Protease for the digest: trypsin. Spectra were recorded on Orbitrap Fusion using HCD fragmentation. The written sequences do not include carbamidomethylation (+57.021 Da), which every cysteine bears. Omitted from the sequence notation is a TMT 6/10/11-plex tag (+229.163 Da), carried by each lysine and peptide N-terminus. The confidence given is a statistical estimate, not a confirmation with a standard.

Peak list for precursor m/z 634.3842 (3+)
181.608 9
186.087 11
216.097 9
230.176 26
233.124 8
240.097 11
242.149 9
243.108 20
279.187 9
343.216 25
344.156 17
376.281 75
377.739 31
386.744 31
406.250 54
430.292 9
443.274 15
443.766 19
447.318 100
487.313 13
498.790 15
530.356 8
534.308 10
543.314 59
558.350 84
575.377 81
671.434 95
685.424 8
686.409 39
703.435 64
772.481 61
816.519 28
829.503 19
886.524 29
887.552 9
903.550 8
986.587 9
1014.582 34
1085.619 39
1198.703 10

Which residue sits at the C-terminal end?
Lysine, symbol K.

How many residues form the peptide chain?
The peptide is 15 residues long.

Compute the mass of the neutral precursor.
It comes to 1900.131 Da, via (m/z − 1.00728) × 3.

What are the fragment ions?
y1 at 376.281 | y2 at 447.318 | y3 at 575.377 | y4 at 703.435 | y5 at 816.519 | y6 at 887.552 | b2 at 430.292 | b3 at 487.313 | b4 at 558.350 | b5 at 671.434 | b6 at 772.481 | b7 at 829.503 | b8 at 886.524 | b9 at 1014.582 | b10 at 1085.619 | b11 at 1198.703 | y4-H2O at 685.424 | y4-NH3 at 686.409 | a4 at 530.356 | a9 at 986.587 | int GQ at 186.087 | int TGG at 216.097 | int LQ at 242.149 | int GGQ at 243.108 | int TGGQ at 344.156

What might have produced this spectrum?
#1 SLGALTGGQALQQAK [high, 99%]

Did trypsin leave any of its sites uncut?
No.